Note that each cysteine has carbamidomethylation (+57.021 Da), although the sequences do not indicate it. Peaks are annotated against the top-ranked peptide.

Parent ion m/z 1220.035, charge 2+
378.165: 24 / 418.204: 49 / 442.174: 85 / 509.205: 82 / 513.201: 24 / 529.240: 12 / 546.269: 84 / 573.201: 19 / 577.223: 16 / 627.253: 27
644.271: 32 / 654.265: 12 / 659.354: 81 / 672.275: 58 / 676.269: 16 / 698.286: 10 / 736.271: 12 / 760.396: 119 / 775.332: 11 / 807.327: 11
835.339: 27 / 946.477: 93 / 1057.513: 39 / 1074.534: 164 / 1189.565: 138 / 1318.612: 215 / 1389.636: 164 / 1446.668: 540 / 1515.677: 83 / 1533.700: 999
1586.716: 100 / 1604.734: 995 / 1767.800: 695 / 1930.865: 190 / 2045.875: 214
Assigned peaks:
internal VYD	378.165
y3	418.204
b4	509.205
internal DYYA	513.201
y4-NH3	529.240
y4	546.269
b5-H2O	654.265
y5	659.354
b5	672.275
y6	760.396
b6	835.339
y7	946.477
y8-NH3	1057.513
y8	1074.534
y9	1189.565
y10	1318.612
y11	1389.636
y12	1446.668
y13-H2O	1515.677
y13	1533.700
y14-H2O	1586.716
y14	1604.734
y15	1767.800
y16	1930.865
y17	2045.875
Leading candidate: MVYDYYASGAEDQWTLQENR
Probability: 99%
Modifications: none | Elemental formula: C107H151N27O37S | Intensity explained: 96% | Bond coverage: 15 of 19 | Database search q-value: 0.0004 | Measured neutral mass: 2438.055 Da

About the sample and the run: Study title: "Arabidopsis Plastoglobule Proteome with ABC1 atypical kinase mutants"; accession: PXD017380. The biological material was derived from Arabidopsis thaliana. Sample conditions: strain: Col-0; time: 2.5 weeks growth; medium: soil, 16 hour photoperiod. Enzymatic digestion was performed using trypsin. Acquisition instrument: Q Exactive.